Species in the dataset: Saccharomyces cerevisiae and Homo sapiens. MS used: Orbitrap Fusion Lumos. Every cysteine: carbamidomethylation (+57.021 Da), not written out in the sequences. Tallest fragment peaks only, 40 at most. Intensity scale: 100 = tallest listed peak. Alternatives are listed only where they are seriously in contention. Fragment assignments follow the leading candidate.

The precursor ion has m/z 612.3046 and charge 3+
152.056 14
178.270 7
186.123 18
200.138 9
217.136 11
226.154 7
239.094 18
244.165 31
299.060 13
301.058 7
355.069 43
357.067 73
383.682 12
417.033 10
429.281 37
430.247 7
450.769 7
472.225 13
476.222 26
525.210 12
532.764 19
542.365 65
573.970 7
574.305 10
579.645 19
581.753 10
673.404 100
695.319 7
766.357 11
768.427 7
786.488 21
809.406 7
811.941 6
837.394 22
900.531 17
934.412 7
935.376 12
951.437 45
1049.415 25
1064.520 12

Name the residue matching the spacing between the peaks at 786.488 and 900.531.
Gap: 114.043 | Match: asparagine (N) | Residue mass: 114.043

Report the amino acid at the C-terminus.
K = lysine.

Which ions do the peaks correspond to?
186.123 = internal GK; 226.154 = y2-H2O; 244.165 = y2; 383.682 = b8-H3PO4++; 429.281 = y4; 430.247 = internal MIGK; 450.769 = y8++; 472.225 = b4; 476.222 = b10-H3PO4++; 525.210 = b10++; 532.764 = b11-H3PO4++; 542.365 = y5; 579.645 = precursor-H3PO4+++; 581.753 = b11++; 673.404 = y6; 695.319 = b7-H3PO4; 766.357 = b8-H3PO4; 768.427 = y15-H3PO4++; 786.488 = y7; 811.941 = y16-H3PO4++; 837.394 = b9-H3PO4; 900.531 = y8; 935.376 = b9; 951.437 = b10-H3PO4; 1049.415 = b10; 1064.520 = b11-H3PO4

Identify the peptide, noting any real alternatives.
NSNRPGS(+79.97)AANIMIGKPK, 0.98

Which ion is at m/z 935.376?
The annotation at m/z 935.376 is b9, which stands for the first 9 residues (NSNRPGSAA), charge 1+.

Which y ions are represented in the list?
y2, y4, y5, y6, y7 and y8.